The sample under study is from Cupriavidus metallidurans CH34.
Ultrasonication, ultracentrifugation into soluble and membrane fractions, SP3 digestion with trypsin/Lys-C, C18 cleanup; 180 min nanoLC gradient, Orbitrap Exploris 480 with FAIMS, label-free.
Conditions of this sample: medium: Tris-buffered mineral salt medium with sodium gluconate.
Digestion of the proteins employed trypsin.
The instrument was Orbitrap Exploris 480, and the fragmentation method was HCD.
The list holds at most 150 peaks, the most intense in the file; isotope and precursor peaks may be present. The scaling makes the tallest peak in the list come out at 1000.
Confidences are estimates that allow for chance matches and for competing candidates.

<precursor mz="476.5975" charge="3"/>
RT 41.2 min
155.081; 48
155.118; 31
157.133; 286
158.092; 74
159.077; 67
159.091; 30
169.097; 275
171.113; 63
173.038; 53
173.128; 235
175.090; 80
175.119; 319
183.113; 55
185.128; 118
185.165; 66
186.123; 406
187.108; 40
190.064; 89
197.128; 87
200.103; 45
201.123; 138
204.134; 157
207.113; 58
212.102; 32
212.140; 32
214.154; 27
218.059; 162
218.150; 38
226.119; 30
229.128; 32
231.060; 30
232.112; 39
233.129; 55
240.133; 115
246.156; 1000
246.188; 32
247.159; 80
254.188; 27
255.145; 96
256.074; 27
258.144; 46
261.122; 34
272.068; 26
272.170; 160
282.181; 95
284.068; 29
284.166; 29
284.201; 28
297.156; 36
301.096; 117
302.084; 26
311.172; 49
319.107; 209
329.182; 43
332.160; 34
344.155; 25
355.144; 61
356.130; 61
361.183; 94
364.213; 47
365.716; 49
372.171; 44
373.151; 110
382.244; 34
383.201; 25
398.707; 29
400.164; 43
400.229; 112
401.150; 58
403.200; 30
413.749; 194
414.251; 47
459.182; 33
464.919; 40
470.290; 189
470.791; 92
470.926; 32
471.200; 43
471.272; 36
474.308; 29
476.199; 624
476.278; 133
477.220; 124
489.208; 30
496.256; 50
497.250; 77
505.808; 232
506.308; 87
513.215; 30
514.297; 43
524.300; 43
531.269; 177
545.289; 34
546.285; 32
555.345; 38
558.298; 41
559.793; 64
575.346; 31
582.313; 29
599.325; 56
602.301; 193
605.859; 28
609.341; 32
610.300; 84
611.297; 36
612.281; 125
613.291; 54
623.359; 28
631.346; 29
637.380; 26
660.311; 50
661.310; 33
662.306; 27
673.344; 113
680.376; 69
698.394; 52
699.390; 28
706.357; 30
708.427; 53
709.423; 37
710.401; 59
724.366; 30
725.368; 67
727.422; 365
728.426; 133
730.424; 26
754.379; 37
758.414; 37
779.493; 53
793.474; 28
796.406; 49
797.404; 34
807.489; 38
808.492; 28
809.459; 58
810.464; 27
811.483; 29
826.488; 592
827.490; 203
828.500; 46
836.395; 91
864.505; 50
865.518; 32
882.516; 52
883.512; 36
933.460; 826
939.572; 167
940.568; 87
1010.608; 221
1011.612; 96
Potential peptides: {"C[Carbamidomethyl]GTVAIVGRPNVGK": 0.99}
Elemental formula: C60H106N20O18S | Precursor error: -0.6 ppm | Share of listed intensity explained: 34% | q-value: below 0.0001 | Source protein: GTPase Era (era, Q1LKN2) | Residues: 22-35 | Protein's organism: Cupriavidus metallidurans | Precursor neutral mass: 1426.771 Da
Matched peaks: 204.134: y2 +GK | 514.297: y5 +PNV | 727.422: y7 +GR | 364.213: y7^2 | 826.488: y8 +V | 413.749: y8^2 | 939.572: y9 +I | 470.290: y9^2 | 1010.608: y10 +A | 505.808: y10^2 | 555.345: y11^2 +V | 218.059: b2 +C[Carbamidomethyl]G | 319.107: b3 +T | 489.208: b5 +VA | 602.301: b6 +I | 186.123: y2-H2O | 187.108: y2-NH3 | 809.459: y8-NH3 | 301.096: b3-H2O | 400.164: b4-H2O | 471.200: b5-H2O | 190.064: a2 | 470.926: parent-NH3^3 | 240.133: int. GTV-H2O | 258.144: int. GTV | 311.172: int. PNV | 329.182: int. GTVA | 414.251: y8^2+i | 470.791: y9^2+i | 506.308: y10^2+i | 728.426: y7+i | 810.464: y8-NH3+i | 827.490: y8+i | 828.500: y8+2i | 940.568: y9+i | 1011.612: y10+i